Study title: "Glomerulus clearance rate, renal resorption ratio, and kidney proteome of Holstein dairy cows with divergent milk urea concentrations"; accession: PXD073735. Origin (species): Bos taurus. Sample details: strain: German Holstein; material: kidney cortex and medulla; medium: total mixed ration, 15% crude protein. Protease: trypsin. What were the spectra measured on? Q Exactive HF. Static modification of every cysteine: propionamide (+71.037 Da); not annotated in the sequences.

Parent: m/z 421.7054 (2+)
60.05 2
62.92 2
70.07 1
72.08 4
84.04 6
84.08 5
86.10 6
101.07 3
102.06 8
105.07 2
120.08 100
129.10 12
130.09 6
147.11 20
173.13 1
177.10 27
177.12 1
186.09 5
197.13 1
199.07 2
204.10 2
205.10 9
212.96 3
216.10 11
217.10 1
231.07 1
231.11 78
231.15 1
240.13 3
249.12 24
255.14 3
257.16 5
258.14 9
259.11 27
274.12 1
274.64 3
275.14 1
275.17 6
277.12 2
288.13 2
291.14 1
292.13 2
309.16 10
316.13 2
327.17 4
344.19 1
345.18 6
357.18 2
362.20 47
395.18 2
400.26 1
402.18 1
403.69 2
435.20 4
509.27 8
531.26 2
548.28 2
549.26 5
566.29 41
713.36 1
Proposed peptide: EFGFSQK (0.99)
Modified residues: none
Calculated mass: 841.3970 Da
Protein match: Alpha-methylacyl-CoA racemase (AMACR, Q148I9)
Position in protein: 355-361
Order not fixed by the main ion series: none
Fragment matches:
60.05 2 Imm-S
62.92 2 unknown
70.07 1 unknown
72.08 4 unknown
84.04 6 Imm-E-H2O
84.08 5 Imm-K-NH3
86.10 6 unknown
101.07 3 Imm-Q
102.06 8 a1
105.07 2 unknown
120.08 100 Imm-F
129.10 12 y1-H2O
130.09 6 y1-NH3
147.11 20 y1
173.13 1 unknown
177.10 27 internal FG-CO
177.12 1 unknown
186.09 5 unknown
197.13 1 unknown
199.07 2 unknown
204.10 2 unknown
205.10 9 internal FG
212.96 3 unknown
216.10 11 internal SQ
217.10 1 unknown
231.07 1 unknown
231.11 78 unknown
231.15 1 unknown
240.13 3 unknown
249.12 24 a2
255.14 3 y4++
257.16 5 y2-H2O
258.14 9 y2-NH3
259.11 27 b2-H2O
274.12 1 internal GFS-H2O
274.64 3 y5-H2O++
275.14 1 unknown
275.17 6 y2
277.12 2 b2
288.13 2 unknown
291.14 1 unknown
292.13 2 internal GFS
309.16 10 unknown
316.13 2 b3-H2O
327.17 4 unknown
344.19 1 y3-H2O
345.18 6 y3-NH3
357.18 2 y6++
362.20 47 y3
395.18 2 unknown
400.26 1 unknown
402.18 1 unknown
403.69 2 unknown
435.20 4 unknown
509.27 8 y4
531.26 2 unknown
548.28 2 y5-H2O
549.26 5 y5-NH3
566.29 41 y5
713.36 1 y6